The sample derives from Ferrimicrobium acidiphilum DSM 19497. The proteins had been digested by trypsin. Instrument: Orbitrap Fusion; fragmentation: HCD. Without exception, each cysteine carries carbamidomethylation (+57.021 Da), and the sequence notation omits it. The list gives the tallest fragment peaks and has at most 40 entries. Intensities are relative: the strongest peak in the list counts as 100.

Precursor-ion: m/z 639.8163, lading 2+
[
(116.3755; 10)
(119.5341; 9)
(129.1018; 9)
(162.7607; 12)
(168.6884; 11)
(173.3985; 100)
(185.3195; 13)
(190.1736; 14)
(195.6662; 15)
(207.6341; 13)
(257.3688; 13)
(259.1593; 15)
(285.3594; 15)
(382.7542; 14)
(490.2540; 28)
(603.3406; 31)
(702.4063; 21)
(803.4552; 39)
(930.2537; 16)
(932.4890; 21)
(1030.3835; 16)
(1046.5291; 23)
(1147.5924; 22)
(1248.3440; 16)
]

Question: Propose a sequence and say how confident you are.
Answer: MTNETVIN[+0.9840]EVK
Confidence in the match: 95%
Other contenders: none in contention

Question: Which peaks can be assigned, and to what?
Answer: 803.46 (y(7)), 603.34 (y(5)), 490.25 (y(4)), 1046.53 (y(9)), 1147.59 (y(10)), 932.49 (y(8)), 702.41 (y(6)), 129.10 (y(1)-H2O)

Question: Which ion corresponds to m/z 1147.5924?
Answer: m/z 1147.5924 corresponds to y(10), i.e. the last 10 residues (TNETVINEVK), charge 1+.

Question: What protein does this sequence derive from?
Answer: 2-isopropylmalate synthase (leuA1, A0A0D8FWY0), residues 113 to 123.

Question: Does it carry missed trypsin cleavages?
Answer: No missed sites.

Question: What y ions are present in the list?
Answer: y4, y5, y6, y7, y8, y9 and y10.